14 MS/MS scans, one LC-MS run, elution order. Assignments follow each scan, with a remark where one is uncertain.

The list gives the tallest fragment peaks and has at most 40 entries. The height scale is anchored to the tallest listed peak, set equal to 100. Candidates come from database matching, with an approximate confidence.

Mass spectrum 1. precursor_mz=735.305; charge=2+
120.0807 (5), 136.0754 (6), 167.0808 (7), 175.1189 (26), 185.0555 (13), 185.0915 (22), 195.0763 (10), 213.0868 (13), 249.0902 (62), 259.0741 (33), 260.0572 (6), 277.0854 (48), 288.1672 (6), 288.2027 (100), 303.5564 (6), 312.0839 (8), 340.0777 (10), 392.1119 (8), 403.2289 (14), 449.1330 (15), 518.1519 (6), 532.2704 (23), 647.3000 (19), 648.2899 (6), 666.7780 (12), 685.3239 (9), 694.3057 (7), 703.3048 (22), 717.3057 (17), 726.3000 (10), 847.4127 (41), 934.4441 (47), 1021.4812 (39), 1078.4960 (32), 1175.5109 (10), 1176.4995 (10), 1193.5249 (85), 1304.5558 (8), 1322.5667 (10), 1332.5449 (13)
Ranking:
  M(+15.99)EN(+0.98)GSSLSDEDLR (0.99)
Order not fixed by the main ion series: L7-S8
Matched peaks:
288.2027	y2
1193.5249	y11
249.0902	a2
277.0854	b2
934.4441	y8
847.4127	y7
1021.4812	y9
259.0741	b2-H2O
1078.4960	y10
175.1189	y1
532.2704	y4
703.3048	p-CH4SO++
647.3000	y5
717.3057	y6-NH3
449.1330	b4
403.2289	y3
213.0868	b2-CH4SO
726.3000	p-H2O++
1175.5109	y11-H2O
1322.5667	y12
1176.4995	y11-NH3
1304.5558	y12-H2O
392.1119	b3
518.1519	b5-H2O

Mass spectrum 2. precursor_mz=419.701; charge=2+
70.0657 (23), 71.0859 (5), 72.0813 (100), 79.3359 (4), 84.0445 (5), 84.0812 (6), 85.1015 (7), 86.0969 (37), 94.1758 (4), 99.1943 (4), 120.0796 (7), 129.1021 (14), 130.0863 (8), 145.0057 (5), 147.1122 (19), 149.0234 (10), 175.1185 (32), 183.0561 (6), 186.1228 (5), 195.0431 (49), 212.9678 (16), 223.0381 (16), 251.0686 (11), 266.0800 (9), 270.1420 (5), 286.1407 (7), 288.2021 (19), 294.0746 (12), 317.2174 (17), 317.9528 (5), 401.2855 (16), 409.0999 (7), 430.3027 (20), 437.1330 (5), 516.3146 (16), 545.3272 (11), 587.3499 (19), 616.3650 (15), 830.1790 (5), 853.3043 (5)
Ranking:
  C(+47.98)AADLGLK (0.85)
Order not fixed by the main ion series: C1-A2, G6-L7
Matched peaks:
195.0431	a2
86.0969	Imm-L/I
430.3027	y4
147.1122	y1
317.2174	y3
223.0381	b2
616.3650	y6
129.1021	y1-H2O
294.0746	b3
545.3272	y5
266.0800	a3
130.0863	y1-NH3
409.0999	b4
286.1407	DLG internal
84.0812	Imm-K-NH3

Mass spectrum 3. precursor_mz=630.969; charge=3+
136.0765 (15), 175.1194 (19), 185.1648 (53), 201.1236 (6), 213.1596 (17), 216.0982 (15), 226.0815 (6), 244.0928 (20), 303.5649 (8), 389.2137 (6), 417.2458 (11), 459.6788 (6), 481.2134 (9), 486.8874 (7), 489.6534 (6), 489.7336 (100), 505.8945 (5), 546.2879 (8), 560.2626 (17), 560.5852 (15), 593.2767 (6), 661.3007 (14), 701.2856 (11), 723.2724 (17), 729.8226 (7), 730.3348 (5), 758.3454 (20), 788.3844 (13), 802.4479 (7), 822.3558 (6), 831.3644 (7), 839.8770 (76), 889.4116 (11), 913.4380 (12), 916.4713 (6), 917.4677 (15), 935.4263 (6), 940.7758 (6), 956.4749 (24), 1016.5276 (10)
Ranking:
  IVYGHLDDPANQEIER, carrying a sodium ion in place of a proton (+21.982 Da) at an undetermined site (0.90)
Species: Bos taurus
Matched peaks:
839.8770	y14++
185.1648	a2
956.4749	y8
758.3454	y13++
175.1194	y1
213.1596	b2
136.0765	Imm-Y
661.3007	y11++
788.3844	y6
889.4116	y15++
417.2458	y3
546.2879	y4
831.3644	y14-NH3++
729.8226	y12++
935.4263	b8
593.2767	y15+++
505.8945	y13+++

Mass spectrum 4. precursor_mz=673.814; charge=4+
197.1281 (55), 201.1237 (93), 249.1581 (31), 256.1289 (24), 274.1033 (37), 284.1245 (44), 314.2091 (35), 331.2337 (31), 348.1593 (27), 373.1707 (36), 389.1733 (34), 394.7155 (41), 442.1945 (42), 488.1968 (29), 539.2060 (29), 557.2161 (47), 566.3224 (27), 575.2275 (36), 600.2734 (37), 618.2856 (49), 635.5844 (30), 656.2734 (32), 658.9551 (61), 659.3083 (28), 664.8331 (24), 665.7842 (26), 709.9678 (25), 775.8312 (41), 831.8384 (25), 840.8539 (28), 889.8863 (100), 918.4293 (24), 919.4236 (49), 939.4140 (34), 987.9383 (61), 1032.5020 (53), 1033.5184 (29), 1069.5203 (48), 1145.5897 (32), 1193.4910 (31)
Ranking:
  SIM(+15.99)AAAGVPVVEGYHGEDQSDQC(+71.04)LK as its M+1 isotope (0.90)
Species: Bos taurus | Order not fixed by the main ion series: S1-I2, A4-G7, V11-E12, G13-Y14, G16-K25
Matched peaks:
889.8863	y15++
201.1237	b2
658.9551	y17+++
987.9383	y17++
618.2856	b7
775.8312	y13++
600.2734	b7-H2O
939.4140	y16++
1193.4910	y10
659.3083	y5-H2O
348.1593	b3
665.7842	y11++
831.8384	y14-NH3++

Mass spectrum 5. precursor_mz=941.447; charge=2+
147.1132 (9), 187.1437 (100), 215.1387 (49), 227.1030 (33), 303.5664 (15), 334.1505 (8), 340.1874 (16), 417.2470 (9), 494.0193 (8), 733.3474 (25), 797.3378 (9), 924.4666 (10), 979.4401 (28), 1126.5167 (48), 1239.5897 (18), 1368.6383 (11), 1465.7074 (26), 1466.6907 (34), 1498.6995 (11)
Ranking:
  TLSDPELFNEW(+31.99)TGNVK (0.85)
Species: Bos taurus | Order not fixed by the main ion series: T1-L2, S3-D4, N9-T12, G13-V15
Matched peaks:
187.1437	a2
215.1387	b2
1126.5167	y9
227.1030	PE internal
979.4401	y8
1465.7074	y12
733.3474	y12++
1239.5897	y10
340.1874	PEL internal
1368.6383	y11
147.1132	y1
417.2470	y4

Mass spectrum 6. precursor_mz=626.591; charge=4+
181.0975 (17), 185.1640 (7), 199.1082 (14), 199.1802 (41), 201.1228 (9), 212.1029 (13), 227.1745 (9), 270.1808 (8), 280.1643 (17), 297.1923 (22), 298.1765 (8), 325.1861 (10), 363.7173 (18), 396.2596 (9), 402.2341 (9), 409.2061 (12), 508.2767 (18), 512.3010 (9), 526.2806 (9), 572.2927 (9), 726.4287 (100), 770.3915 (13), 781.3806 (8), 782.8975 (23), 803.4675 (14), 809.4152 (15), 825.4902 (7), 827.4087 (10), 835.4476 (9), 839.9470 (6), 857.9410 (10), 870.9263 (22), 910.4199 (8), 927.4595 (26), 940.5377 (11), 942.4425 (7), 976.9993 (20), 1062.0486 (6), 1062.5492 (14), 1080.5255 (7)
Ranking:
  IIGPGLVLSNPDRPC(+71.04)HQIDLFK (0.90)
Cleavage: one end was not made by the enzyme | Order not fixed by the main ion series: G3-P4, G5-L6, P11-K22
Matched peaks:
199.1802	a2
927.4595	y15++
870.9263	y14++
976.9993	y16++
1062.5492	y18++ isotope
770.3915	y12++
212.1029	GPG internal
325.1861	IGPG internal
827.4087	y13++
227.1745	b2
270.1808	GLV internal
1062.0486	y18++

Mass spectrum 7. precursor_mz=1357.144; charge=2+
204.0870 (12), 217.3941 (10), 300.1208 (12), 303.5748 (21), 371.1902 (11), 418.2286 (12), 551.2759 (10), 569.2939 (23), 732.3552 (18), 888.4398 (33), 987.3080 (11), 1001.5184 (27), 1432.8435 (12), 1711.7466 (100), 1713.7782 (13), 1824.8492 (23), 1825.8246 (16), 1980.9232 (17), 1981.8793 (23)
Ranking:
  SPDVGLYGVIPEC(+71.04)GETYQSDLAEAK as its M+1 isotope (0.90)
Species: Bos taurus | Order not fixed by the main ion series: S1-D3, V4-L6, G8-V9, P11-L21, A22-K25
Matched peaks:
1711.7466	y15
888.4398	b9
1001.5184	b10
569.2939	b6
1824.8492	y16
732.3552	b7
1980.9232	y18
300.1208	b3
418.2286	y4
551.2759	b6-H2O

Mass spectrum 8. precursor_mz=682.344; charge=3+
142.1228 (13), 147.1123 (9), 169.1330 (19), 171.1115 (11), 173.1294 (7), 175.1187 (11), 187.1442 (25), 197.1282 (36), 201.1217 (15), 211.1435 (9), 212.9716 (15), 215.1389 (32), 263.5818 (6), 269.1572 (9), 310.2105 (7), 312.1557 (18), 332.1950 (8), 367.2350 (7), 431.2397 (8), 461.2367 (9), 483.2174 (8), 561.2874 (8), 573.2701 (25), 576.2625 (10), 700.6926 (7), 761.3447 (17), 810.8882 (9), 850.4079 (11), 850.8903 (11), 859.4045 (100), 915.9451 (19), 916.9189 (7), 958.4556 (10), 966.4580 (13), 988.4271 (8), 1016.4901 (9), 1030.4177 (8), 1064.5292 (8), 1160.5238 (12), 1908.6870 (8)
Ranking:
  ITLPVDFVTADKFDENAK and a sodium ion in place of a proton (+21.982 Da), position not fixed by the fragments (0.90)
Species: Bos taurus
Matched peaks:
859.4045	y15++
197.1282	b2-H2O
215.1389	b2
187.1442	a2
573.2701	y15+++
915.9451	y16++
312.1557	PVD internal
761.3447	y13++
201.1217	y2-NH3
966.4580	y17++
1160.5238	y10
850.4079	y15-H2O++
850.8903	y15-NH3++
576.2625	y5
147.1123	y1
810.8882	y14++
211.1435	LP internal
461.2367	y4
988.4271	y8
332.1950	y3
310.2105	b3-H2O

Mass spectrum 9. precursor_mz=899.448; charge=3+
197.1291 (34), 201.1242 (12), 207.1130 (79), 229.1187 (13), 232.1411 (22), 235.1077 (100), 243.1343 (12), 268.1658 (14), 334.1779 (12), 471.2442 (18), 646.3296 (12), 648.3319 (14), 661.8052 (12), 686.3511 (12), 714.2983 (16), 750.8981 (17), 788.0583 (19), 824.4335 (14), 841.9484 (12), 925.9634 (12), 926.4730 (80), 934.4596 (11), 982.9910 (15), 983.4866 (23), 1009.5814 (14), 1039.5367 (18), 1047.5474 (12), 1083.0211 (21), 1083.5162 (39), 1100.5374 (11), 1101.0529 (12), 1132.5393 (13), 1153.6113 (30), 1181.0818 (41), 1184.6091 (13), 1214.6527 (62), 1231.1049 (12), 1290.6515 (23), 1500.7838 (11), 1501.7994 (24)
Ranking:
  SFVPVAEDSDFPIHNLPYGVFSTR as its M+2 isotope (0.90)
Species: Bos taurus | Order not fixed by the main ion series: S1-F2, A6-E7, D8-D10, P12-I13, P17-R24
Matched peaks:
235.1077	b2
926.4730	y8
207.1130	a2
1181.0818	y21++
1083.5162	y19++ isotope
197.1291	VP internal
1153.6113	y10
1501.7994	y13 isotope
1290.6515	y11
983.4866	y17++ isotope
1083.0211	y19++
1039.5367	y9
750.8981	y13++
982.9910	y17++
824.4335	y14++
268.1658	PVA internal
1132.5393	y20++
334.1779	b3
1500.7838	y13

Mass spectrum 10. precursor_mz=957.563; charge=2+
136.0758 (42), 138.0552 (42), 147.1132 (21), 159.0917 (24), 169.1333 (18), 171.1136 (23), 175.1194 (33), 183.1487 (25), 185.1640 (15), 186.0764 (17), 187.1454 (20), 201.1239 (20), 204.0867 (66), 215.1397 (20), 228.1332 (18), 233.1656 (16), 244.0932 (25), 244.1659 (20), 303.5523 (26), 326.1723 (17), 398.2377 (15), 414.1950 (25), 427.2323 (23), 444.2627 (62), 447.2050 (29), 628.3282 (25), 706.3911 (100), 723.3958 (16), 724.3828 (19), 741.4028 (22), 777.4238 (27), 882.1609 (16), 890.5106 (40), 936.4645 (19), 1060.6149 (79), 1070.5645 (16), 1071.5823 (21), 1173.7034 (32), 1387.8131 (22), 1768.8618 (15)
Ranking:
  IGLNETLLGIIAPFW(+15.99)LK (0.60)
  IGLNETLLGIIAP(+15.99)FWLK (0.10)
Matched peaks, taking the likeliest candidate:
706.3911	y5
1060.6149	y9
444.2627	y3-H2O
890.5106	y7
1173.7034	y10
777.4238	y6
414.1950	GLNE internal
244.0932	NE internal
628.3282	b6
159.0917	Imm-W
171.1136	b2
1387.8131	y12
741.4028	b7
147.1132	y1
187.1454	TL-CO internal
215.1397	TL internal
724.3828	b7-NH3
228.1332	LN internal
723.3958	b7-H2O
398.2377	b4

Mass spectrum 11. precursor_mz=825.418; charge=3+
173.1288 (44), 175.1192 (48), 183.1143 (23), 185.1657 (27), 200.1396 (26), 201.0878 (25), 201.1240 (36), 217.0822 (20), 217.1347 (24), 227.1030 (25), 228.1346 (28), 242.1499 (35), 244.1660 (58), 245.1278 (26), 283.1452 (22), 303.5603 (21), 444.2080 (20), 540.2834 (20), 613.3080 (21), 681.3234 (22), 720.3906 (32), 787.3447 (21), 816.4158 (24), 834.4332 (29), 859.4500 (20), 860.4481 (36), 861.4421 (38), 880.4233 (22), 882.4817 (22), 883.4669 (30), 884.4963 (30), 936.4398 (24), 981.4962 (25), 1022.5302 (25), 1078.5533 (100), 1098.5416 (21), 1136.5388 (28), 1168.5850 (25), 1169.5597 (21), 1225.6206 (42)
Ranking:
  IQVMTFSEAEIFPFNPFDLTK (0.90)
Species: Bos taurus | Cleavage: one end was not made by the enzyme | Order not fixed by the main ion series: I1-Q2, V3-E8, A9-E10, P16-K21
Matched peaks:
1078.5533	y9
1225.6206	y10
242.1499	b2
720.3906	y6
834.4332	y7
1136.5388	b10
981.4962	y8
936.4398	b8
816.4158	y7-H2O
613.3080	y10++

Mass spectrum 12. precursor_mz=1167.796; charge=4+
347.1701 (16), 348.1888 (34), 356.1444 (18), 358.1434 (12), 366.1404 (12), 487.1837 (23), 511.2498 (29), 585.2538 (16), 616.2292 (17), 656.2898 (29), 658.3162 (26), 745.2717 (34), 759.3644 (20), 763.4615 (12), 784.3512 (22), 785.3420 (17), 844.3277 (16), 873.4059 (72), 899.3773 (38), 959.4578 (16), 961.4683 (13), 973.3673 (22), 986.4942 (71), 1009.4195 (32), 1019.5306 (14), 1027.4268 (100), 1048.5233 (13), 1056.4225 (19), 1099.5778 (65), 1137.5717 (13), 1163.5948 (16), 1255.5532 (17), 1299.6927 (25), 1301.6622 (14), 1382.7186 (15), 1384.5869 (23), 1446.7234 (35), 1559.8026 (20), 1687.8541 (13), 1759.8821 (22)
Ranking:
  PEETQAQDQPMEEEEVETFAFQAEIAQLM(+15.99)SLIINTFYSNK as its M+3 isotope (0.85)
Order not fixed by the main ion series: P1-E3, T4-Q5, P10-E12, E13-A26, S30-L31, S38-K40
Matched peaks:
1027.4268	b9
873.4059	y7
986.4942	y8
1099.5778	y9
899.3773	b8
1446.7234	y12
745.2717	PMEEEE internal
348.1888	y3
1009.4195	b9-H2O
656.2898	b6
511.2498	y4
658.3162	y5
1299.6927	y11
1384.5869	b12
487.1837	PMEE internal
784.3512	b7
759.3644	y6
1559.8026	y13
356.1444	b3
616.2292	PMEEE internal
585.2538	b5
347.1701	AFQ internal
1687.8541	y14
358.1434	PME internal

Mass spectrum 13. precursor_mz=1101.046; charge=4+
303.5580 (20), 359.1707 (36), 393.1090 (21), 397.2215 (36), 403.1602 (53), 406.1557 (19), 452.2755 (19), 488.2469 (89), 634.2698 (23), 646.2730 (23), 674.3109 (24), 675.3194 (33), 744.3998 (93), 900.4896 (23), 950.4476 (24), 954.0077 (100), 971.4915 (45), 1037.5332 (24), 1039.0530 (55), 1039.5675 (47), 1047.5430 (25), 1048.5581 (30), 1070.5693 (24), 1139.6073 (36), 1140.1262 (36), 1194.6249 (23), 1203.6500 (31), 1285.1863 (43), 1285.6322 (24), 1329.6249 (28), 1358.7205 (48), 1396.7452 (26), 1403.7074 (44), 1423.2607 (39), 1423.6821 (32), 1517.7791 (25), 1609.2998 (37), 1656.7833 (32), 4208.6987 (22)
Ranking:
  SWEMFEEMIATAEEFYQ(+0.98)SLGIPYHIVNIVSGSLNHAASK as its M+1 isotope (0.70)
  SWEMFEEMIATAEEFYQSLGIPYHIVNIVSGSLNHAASK as its M+2 isotope (0.20)
Species: Bos taurus
Matched peaks, taking the likeliest candidate:
954.0077	y18++
1039.0530	y20++
403.1602	b3
1358.7205	y25++
971.4915	y10
1285.1863	y24++
1609.2998	y30++
1656.7833	b28-H2O++
1203.6500	y23++
1396.7452	y14
1070.5693	y11
1194.6249	y23-H2O++

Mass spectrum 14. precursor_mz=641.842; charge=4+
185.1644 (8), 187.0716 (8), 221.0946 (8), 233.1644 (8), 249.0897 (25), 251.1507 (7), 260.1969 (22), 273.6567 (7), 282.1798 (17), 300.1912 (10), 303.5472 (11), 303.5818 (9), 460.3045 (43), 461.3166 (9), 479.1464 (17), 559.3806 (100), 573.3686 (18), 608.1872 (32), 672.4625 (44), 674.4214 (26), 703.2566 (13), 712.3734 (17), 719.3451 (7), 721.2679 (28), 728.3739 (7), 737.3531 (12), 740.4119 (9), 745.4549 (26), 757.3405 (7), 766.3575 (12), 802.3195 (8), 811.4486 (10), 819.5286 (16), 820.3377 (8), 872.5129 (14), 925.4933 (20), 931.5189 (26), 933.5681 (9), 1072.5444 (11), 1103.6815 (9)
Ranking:
  M(+15.99)TDDELVYNIHLAVNFLVSLLK as its M+1 isotope (0.99)
Order not fixed by the main ion series: M1-T2, Y8-L12, S19-L20, L21-K22
Matched peaks:
559.3806	y5
672.4625	y6
460.3045	y4
608.1872	b5
721.2679	b6
249.0897	b2
260.1969	y2
282.1798	LVS-H2O internal
479.1464	b4
819.5286	y7
872.5129	y15++
703.2566	b6-H2O
766.3575	b13++
300.1912	LVS internal
933.5681	y8
1103.6815	y10
802.3195	b7-H2O
221.0946	a2
820.3377	b7
757.3405	b13-H2O++
251.1507	IH internal

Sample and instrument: Sample species: Bos taurus. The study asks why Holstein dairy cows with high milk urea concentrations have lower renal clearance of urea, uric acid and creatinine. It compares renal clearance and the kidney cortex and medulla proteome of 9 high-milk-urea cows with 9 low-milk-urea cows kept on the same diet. Kidney cortex and medulla powder was lysed, separated by SDS-PAGE, and each lane cut into 10 slices for in-gel trypsin digestion. Peptides were run on EASY-nLC 1200 C18 nanoLC with a Q Exactive HF Orbitrap; slice data merged per animal. The sample: strain: German Holstein; material: kidney cortex and medulla; medium: total mixed ration, 15% crude protein. Proteins were digested with trypsin. MS/MS acquired on Q Exactive HF.